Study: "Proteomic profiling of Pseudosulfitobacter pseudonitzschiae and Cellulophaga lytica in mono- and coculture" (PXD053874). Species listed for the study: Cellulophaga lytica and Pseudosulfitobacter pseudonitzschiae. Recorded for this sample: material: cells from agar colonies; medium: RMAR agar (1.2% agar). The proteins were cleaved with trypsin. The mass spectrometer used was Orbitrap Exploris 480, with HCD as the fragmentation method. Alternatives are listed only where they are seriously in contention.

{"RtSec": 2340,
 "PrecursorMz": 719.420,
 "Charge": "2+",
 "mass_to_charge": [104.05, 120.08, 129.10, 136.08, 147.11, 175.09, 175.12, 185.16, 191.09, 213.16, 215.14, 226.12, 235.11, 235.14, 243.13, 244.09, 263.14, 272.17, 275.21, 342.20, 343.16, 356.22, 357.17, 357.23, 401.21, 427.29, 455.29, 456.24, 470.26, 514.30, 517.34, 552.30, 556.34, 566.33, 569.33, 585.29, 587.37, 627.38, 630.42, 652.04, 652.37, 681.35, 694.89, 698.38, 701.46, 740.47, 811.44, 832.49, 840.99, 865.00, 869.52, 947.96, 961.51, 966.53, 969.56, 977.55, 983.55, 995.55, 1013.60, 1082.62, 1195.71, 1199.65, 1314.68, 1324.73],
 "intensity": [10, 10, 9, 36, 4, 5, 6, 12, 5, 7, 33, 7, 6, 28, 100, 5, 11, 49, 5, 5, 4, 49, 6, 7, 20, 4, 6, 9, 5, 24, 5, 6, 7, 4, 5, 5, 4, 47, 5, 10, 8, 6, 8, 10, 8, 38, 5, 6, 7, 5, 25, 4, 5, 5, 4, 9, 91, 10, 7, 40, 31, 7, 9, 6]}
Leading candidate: IELVNEIILEPR
Confidence: 99%
Not ruled out: -
Calculated mass: 1436.8239 Da
Share of listed intensity explained: 67%
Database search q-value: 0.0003
Measured neutral mass: 1436.825 Da
Residues the ladder does not order: I1-E2
Marked peaks: 175.12 is y1; 272.17 is y2; 401.21 is y3; 514.30 is y4; 627.38 is y5; 740.47 is y6; 869.52 is y7; 983.55 is y8; 1082.62 is y9; 1195.71 is y10; 243.13 is b2; 356.22 is b3; 455.29 is b4; 569.33 is b5; 966.53 is y8-NH3; 552.30 is b5-NH3; 681.35 is b6-NH3; 215.14 is a2; 427.29 is a4; 185.16 is internal-LV-CO; 213.16 is internal-LV; 244.09 is internal-NE; 342.20 is internal-ELV; 343.16 is internal-VNE; 456.24 is internal-ELVN; 470.26 is internal-NEII